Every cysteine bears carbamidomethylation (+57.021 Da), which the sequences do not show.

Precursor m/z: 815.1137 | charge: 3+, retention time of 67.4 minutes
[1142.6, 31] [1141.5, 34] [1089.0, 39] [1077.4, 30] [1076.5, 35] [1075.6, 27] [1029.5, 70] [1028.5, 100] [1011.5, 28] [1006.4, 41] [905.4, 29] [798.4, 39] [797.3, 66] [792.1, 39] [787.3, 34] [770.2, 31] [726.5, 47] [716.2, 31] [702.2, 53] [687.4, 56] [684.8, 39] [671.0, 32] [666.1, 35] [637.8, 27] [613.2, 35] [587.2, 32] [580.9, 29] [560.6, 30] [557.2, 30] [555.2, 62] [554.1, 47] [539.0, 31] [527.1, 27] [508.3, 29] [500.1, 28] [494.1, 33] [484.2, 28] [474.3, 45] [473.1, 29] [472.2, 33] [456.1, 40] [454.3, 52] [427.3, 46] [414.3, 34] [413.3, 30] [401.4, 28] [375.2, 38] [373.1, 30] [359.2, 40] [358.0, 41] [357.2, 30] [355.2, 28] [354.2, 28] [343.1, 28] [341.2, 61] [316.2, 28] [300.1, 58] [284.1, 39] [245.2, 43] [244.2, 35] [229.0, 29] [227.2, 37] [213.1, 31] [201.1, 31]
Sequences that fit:
1. AEGEILYEGLNILGGNINVVSLR (99%)
Modifications: none
Elemental formula: C108H179N29O35
Share of listed intensity explained: 24%
From protein: Phosphate import ATP-binding protein PstB 2 (pstB2, P46341)
Location: 80-102
Protein's organism: Bacillus subtilis
Residues whose order the peaks leave open: A1-E2, G3-I5, Y7-E8, G9-L10, N11-I12, G14-I17, N18-V19, S21-R23
Annotation:
[1142.6, 31][?] [1141.5, 34][y11] [1089.0, 39][?] [1077.4, 30][?] [1076.5, 35][?] [1075.6, 27][b10] [1029.5, 70][y10 isotope] [1028.5, 100][y10] [1011.5, 28][y10-NH3] [1006.4, 41][?] [905.4, 29][b8] [798.4, 39][?] [797.3, 66][?] [792.1, 39][?] [787.3, 34][?] [770.2, 31][y15^2] [726.5, 47][?] [716.2, 31][?] [702.2, 53][?] [687.4, 56][y6] [684.8, 39][y13^2] [671.0, 32][?] [666.1, 35][?] [637.8, 27][?] [613.2, 35][b6] [587.2, 32][?] [580.9, 29][?] [560.6, 30][?] [557.2, 30][?] [555.2, 62][?] [554.1, 47][?] [539.0, 31][?] [527.1, 27][?] [508.3, 29][?] [500.1, 28][b5] [494.1, 33][?] [484.2, 28][?] [474.3, 45][y4] [473.1, 29][?] [472.2, 33][?] [456.1, 40][?] [454.3, 52][?] [427.3, 46][?] [414.3, 34][?] [413.3, 30][?] [401.4, 28][?] [375.2, 38][y3] [373.1, 30][?] [359.2, 40][?] [358.0, 41][?] [357.2, 30][?] [355.2, 28][?] [354.2, 28][?] [343.1, 28][?] [341.2, 61][?] [316.2, 28][?] [300.1, 58][?] [284.1, 39][?] [245.2, 43][?] [244.2, 35][?] [229.0, 29][?] [227.2, 37][?] [213.1, 31][?] [201.1, 31][b2]

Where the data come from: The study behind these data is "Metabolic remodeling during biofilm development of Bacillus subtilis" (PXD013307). The sample was obtained from Bacillus subtilis subsp. subtilis NCIB 3610 = ATCC 6051 = DSM 10. Sample details: strain: NCIB 3610; material: pellicle biofilm cells; time: 32 h. The proteins were cleaved with trypsin. Fragmentation type: HCD. Fragment masses are of low resolution, good to about 0.5 m/z.